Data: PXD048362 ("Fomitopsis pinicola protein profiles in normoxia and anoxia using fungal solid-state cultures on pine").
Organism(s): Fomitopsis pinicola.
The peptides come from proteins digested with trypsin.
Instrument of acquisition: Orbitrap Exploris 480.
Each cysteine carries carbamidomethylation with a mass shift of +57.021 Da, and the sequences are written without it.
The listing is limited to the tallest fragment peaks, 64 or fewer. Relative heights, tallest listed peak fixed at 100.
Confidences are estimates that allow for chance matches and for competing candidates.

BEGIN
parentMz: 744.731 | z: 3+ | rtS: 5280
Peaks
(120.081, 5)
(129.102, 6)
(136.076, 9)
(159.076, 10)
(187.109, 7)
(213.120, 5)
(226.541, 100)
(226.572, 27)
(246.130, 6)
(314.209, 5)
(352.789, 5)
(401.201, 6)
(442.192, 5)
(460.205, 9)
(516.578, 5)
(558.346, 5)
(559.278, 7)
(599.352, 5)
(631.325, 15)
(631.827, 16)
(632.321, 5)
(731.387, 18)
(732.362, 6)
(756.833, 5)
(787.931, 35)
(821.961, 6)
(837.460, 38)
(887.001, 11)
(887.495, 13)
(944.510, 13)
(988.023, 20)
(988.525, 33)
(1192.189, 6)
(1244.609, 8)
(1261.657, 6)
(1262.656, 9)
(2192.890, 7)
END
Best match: TGVSDVVITVPGWFTDVQRR (fairly confident)
Modifications: none | Formula: C100H158N28O30 | Calculated monoisotopic mass: 2231.1699 Da | Backbone bonds with an ion: 9 of 19 | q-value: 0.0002 | Protein match: Heat shock protein 70 (FOMPIDRAFT_1025113, S8DVH0) | Protein positions: 135-154 | Precursor neutral mass: 2231.171 Da
Peak annotations: 558.346 = y(4), 1261.657 = y(10), 631.325 = y(10)^2, 731.387 = y(12)^2, 787.931 = y(13)^2, 837.460 = y(14)^2, 887.001 = y(15)^2, 944.510 = y(16)^2, 988.023 = y(17)^2, 159.076 = b(2), 460.205 = b(5), 559.278 = b(6), 1244.609 = y(10)-17, 442.192 = b(5)-18, 187.109 = internal VS, 314.209 = internal VIT, 120.081 = immonium F, 631.827 = y(10)^2 M+1, 988.525 = y(17)^2 M+1, 1262.656 = y(10) M+1